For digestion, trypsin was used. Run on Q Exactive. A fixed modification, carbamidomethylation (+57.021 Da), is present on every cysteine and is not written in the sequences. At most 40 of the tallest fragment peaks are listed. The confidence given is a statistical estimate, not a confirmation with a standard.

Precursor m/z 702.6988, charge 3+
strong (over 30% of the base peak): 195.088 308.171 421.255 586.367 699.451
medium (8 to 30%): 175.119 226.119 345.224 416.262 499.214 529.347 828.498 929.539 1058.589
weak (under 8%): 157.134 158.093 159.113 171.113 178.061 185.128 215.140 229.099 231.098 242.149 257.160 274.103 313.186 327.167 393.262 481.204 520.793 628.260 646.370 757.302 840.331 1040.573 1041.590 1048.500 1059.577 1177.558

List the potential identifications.
GHLIPQTGDEETELGLAAVR
Estimated confidence: very strong
Alternatives: none

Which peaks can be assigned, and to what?
175.119 (y1), 345.224 (y3), 416.262 (y4), 529.347 (y5), 586.367 (y6), 699.451 (y7), 828.498 (y8), 929.539 (y9), 1058.589 (y10), 195.088 (b2), 308.171 (b3), 421.255 (b4), 646.370 (b6), 1048.500 (b10), 1177.558 (b11), 158.093 (y1-NH3), 257.160 (y2-NH3), 1040.573 (y10-H2O), 520.793 (y10-H2O++), 393.262 (a4), 157.134 (int(LA-CO)), 171.113 (int(LG)), 185.128 (int(LA)), 226.119 (int(PQ)), 231.098 (int(ET)), 242.149 (int(GLA)), 274.103 (int(TGD)), 313.186 (int(GLAA)), 327.167 (int(PQT)), 499.214 (int(PQTGD)), 628.260 (int(PQTGDE))

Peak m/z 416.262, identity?
That's y4 at m/z 416.262, in other words the last 4 residues (AAVR), charge 1+.

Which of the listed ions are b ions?
b2, b3, b4, b6, b10 and b11.

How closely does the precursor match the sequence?
Against the calculated m/z of 702.6990, the error is -0.3 ppm.

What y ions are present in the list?
y1, y3, y4, y5, y6, y7, y8, y9 and y10.